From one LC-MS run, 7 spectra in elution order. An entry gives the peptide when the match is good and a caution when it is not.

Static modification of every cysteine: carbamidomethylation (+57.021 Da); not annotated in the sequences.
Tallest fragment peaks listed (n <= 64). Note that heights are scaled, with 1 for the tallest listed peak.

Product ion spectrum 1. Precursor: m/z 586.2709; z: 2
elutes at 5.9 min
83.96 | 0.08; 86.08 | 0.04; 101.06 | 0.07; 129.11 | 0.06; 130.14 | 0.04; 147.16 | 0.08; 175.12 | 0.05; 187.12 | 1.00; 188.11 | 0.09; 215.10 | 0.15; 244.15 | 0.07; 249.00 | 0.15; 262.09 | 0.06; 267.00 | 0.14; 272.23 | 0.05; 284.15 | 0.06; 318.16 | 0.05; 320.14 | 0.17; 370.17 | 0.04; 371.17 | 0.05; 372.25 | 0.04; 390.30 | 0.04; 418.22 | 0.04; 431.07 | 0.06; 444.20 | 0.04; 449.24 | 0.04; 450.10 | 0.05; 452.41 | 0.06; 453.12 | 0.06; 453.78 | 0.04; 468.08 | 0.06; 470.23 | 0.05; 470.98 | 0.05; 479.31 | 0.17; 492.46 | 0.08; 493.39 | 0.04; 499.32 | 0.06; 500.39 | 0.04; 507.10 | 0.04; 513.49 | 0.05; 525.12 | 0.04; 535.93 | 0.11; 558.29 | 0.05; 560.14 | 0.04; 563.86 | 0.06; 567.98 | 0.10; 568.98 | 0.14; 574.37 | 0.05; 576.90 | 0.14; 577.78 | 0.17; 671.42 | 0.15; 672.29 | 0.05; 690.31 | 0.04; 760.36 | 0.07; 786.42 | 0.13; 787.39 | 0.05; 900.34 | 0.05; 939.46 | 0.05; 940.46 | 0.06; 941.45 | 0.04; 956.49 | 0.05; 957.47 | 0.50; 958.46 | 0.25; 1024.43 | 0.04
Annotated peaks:
m/z 86.08: imm. L/I
m/z 129.11: y1-H2O
m/z 147.16: y1
m/z 187.12: a2
m/z 215.10: b2
m/z 244.15: a3
m/z 272.23: b3
m/z 284.15: y2
m/z 371.17: y3
m/z 479.31: y9++
m/z 499.32: y4
m/z 535.93: y10++
m/z 558.29: b6
m/z 671.42: y6
m/z 672.29: y6 13C
m/z 786.42: y7
m/z 787.39: y7 13C
m/z 900.34: y8
m/z 939.46: y9-H2O
m/z 940.46: y9-NH3
m/z 941.45: y9-NH3 13C
m/z 957.47: y9
m/z 958.46: y9 13C
Assignment: TIGNN[Deamidated]GDQSHK
Assignment confidence: 0.98
Elemental formula: C46H74N16O20 | Intensity explained: 55% | Protein: Dehydrogenase/reductase SDR family member 7 (DHRS7, Q9Y394)

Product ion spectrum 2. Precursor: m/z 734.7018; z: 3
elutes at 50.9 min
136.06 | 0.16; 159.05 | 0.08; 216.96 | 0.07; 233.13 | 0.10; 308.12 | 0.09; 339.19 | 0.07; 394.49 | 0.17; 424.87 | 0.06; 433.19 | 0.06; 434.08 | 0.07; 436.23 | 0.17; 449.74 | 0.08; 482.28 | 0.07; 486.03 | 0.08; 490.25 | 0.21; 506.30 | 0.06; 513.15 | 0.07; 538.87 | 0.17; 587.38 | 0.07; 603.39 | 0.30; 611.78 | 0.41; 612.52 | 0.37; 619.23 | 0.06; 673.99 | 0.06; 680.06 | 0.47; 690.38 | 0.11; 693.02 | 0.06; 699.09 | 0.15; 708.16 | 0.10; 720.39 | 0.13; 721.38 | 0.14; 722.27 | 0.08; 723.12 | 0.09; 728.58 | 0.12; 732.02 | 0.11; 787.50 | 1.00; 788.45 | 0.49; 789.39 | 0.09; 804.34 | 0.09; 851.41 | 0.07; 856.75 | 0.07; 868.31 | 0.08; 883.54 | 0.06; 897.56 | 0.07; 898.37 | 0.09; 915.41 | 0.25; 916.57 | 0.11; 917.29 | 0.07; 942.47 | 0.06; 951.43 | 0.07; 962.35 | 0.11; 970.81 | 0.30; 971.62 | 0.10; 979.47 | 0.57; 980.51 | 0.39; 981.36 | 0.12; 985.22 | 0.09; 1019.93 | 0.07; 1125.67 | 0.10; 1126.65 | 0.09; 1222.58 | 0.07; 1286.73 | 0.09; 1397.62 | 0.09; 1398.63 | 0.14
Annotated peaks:
m/z 394.49: y7++
m/z 490.25: b8++
m/z 506.30: y4
m/z 538.87: b9++
m/z 587.38: b10++
m/z 603.39: y5
m/z 611.78: y11++
m/z 690.38: y6
m/z 699.09: b12-H2O++
m/z 708.16: b12++
m/z 728.58: precursor-H2O+++
m/z 787.50: y7
m/z 788.45: y7 13C
m/z 851.41: b7
m/z 897.56: y8-H2O
m/z 898.37: b16++ or y8-NH3
m/z 915.41: y8
m/z 951.43: a8
m/z 979.47: b8
m/z 1125.67: y10
m/z 1222.58: y11
m/z 1286.73: b11
Assignment: LQQQHSEQPPLQPSPVMTR with an M+1 precursor
Assignment confidence: 0.80

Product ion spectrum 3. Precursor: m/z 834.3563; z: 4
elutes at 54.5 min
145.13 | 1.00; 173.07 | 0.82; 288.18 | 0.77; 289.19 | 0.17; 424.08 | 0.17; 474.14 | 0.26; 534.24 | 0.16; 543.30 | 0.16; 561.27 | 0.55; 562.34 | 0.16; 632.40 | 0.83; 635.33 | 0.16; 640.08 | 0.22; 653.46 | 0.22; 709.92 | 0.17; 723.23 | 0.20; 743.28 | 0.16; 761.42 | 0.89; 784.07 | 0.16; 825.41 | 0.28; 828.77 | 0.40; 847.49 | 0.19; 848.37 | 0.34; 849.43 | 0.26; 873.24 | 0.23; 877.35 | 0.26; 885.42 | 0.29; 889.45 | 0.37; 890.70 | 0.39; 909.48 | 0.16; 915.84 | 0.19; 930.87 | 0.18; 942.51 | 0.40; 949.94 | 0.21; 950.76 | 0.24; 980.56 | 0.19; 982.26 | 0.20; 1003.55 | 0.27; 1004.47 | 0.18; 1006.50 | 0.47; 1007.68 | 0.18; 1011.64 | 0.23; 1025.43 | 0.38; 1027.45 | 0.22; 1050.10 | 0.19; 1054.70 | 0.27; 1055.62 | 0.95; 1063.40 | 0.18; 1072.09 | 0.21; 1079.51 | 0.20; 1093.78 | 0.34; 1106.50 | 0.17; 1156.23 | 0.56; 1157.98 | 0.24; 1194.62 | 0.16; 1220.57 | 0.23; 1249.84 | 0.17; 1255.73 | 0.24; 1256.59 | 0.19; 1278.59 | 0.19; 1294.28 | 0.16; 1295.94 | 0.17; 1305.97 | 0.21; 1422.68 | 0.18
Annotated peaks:
m/z 145.13: a2
m/z 173.07: b2
m/z 288.18: y2
m/z 474.14: y4 or b5-H2O
m/z 543.30: y5-H2O
m/z 561.27: y5
m/z 562.34: y5 13C
m/z 632.40: y6
m/z 635.33: y12++
m/z 743.28: y7-H2O
m/z 761.42: y7
m/z 825.41: b8
m/z 847.49: b16++
m/z 885.42: y16++
m/z 889.45: y9
m/z 949.94: y17++
m/z 982.26: y27+++
m/z 1003.55: y10
m/z 1004.47: y10 13C
m/z 1025.43: b10
m/z 1255.73: y23++
m/z 1278.59: b24-H2O++
Assignment: TAMSTPHVAEPAENEQDEQDENGAEASADLR + a sodium ion in place of a proton (+21.982 Da) (site open)
Assignment confidence: 0.90
Protein: Moesin (MSN, P26038)

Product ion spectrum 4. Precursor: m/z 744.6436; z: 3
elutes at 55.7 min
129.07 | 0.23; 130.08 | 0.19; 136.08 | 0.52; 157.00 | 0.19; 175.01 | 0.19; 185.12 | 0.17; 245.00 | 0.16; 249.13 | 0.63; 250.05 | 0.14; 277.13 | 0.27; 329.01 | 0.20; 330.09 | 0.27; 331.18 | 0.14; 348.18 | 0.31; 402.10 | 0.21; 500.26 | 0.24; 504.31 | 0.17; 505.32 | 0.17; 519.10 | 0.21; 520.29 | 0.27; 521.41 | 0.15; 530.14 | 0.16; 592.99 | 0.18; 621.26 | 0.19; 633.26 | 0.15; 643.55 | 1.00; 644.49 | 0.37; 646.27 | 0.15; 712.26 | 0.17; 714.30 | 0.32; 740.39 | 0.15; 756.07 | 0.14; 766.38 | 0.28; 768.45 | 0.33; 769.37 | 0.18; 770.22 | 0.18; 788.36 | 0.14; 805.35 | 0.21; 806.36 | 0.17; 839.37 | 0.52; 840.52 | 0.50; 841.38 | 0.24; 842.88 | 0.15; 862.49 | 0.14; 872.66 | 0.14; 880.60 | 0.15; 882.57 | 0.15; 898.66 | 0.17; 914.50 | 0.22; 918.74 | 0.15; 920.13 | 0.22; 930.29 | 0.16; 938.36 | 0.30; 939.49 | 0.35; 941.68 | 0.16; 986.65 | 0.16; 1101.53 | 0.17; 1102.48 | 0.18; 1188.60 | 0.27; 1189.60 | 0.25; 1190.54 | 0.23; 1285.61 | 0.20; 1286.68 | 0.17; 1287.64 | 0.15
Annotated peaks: none
Assignment: not identified

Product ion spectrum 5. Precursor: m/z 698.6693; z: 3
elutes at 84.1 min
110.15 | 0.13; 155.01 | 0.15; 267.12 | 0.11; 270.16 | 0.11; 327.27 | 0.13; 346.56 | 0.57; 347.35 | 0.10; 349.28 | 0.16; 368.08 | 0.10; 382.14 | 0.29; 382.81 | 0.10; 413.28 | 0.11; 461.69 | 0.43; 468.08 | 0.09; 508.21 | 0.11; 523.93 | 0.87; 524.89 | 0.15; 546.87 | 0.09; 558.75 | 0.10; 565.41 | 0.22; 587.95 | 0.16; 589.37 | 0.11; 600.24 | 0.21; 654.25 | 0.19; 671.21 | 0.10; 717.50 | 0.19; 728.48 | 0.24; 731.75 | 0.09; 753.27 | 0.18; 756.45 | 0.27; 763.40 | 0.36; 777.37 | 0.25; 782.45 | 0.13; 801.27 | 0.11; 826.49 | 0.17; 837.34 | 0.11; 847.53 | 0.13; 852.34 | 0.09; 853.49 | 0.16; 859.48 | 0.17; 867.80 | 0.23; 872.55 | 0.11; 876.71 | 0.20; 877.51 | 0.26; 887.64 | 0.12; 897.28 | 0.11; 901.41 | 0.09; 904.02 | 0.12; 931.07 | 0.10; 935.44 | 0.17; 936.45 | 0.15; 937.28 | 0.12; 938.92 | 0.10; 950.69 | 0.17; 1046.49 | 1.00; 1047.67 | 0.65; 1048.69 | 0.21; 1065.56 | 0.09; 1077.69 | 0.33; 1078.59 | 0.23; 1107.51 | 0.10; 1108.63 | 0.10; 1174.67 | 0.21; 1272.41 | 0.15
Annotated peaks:
m/z 270.16: b3-H2O
m/z 468.08: b10++
m/z 523.93: y10++
m/z 731.75: y14++
m/z 763.40: y7
m/z 904.02: y18++
m/z 935.44: b10
m/z 1046.49: y10
m/z 1047.67: y10 13C
Assignment: Q[Deamidated]GTGSLSESSIPSVSDTSTPR
Assignment confidence: 0.25
Also possible: QGTGSLSESSIPSVSDTSTPR with an M+1 precursor, 0.05
The 1 Da shift has two readings: isotope or deamidation.

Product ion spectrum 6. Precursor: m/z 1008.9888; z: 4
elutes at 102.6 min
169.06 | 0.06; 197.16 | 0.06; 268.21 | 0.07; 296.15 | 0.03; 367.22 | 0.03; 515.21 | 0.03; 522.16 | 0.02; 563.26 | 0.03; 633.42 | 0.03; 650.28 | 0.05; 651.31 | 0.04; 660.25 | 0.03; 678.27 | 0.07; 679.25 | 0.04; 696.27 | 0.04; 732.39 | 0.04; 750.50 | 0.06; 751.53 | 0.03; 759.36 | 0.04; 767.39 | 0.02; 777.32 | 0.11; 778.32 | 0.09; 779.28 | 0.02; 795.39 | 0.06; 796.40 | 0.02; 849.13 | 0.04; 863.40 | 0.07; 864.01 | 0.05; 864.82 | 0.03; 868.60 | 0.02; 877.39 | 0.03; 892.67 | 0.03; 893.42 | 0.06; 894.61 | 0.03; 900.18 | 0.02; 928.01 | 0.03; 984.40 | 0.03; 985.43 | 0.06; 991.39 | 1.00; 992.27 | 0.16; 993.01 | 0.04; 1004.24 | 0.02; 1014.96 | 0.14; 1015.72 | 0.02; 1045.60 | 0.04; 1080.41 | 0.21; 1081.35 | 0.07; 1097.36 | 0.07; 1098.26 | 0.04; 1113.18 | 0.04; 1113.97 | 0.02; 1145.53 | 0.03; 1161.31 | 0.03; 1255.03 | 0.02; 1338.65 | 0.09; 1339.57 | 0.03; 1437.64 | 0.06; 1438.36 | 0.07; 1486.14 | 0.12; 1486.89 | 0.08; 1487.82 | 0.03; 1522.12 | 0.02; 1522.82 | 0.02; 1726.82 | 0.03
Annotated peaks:
m/z 515.21: b6-H2O
m/z 650.28: y6
m/z 678.27: b7-H2O
m/z 696.27: b7
m/z 777.32: b8-H2O
m/z 795.39: b8
m/z 796.40: b8 13C
m/z 864.01: y15++
m/z 877.39: y8-NH3
m/z 928.01: y16++
m/z 984.40: y17++
m/z 991.39: b10
m/z 992.27: b10 13C
m/z 1014.96: y27+++
m/z 1080.41: y29+++
m/z 1338.65: y23++
m/z 1486.14: y26++
m/z 1726.82: y15
Assignment: GSESATYVPVAPPTPAWQPEIKPEPAWHDQ[Deamidated]DETSSVK
Assignment confidence: 0.20
Also possible: GSESATYVPVAPPTPAWQPEIKPEPAWHDQDETSSVK with an M+1 precursor, 0.10
The 1 Da shift has two readings: isotope or deamidation.

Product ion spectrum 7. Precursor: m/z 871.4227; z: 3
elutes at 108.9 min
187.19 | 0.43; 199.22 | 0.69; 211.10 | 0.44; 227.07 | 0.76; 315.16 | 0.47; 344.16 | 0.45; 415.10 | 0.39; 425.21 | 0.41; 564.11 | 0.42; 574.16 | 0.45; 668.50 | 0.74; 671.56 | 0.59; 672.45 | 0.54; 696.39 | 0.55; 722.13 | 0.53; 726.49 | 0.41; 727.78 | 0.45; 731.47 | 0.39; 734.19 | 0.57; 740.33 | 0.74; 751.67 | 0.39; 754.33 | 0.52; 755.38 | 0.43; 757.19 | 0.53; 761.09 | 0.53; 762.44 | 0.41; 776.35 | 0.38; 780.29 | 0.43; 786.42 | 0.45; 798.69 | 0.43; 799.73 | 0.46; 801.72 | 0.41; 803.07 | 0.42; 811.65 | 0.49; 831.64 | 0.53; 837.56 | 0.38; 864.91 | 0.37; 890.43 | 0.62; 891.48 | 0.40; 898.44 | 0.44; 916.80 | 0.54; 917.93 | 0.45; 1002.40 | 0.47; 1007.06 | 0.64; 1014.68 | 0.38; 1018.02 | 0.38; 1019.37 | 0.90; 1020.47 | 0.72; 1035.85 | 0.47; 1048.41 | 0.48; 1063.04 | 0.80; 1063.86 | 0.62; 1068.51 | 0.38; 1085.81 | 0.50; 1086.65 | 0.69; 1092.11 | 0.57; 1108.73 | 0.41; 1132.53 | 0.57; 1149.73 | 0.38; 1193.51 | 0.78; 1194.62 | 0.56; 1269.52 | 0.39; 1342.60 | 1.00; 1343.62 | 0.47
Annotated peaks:
m/z 315.16: y3
m/z 344.16: b3
m/z 574.16: b5
m/z 740.33: b14++
m/z 890.43: y8
m/z 891.48: y8 13C
m/z 1019.37: y9
m/z 1020.47: y9 13C
m/z 1132.53: y10
m/z 1269.52: b12
m/z 1342.60: y12
m/z 1343.62: y12 13C
Assignment: DDIETPLLTEAAPILEDGNCEPAK with an M+1 precursor
Assignment confidence: 0.85
Elemental formula: C111H179N27O43S | Intensity explained: 22% | Protein: Protein FAM114A2 (FAM114A2, Q9NRY5)

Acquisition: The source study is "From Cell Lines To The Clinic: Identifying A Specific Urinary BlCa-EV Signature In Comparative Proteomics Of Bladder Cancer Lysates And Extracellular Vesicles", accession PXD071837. The sample was taken from Homo sapiens. Protein digestion was performed with trypsin. Run on Orbitrap Eclipse, fragmented with HCD. The fragment scans are low resolution (about ±0.5 m/z).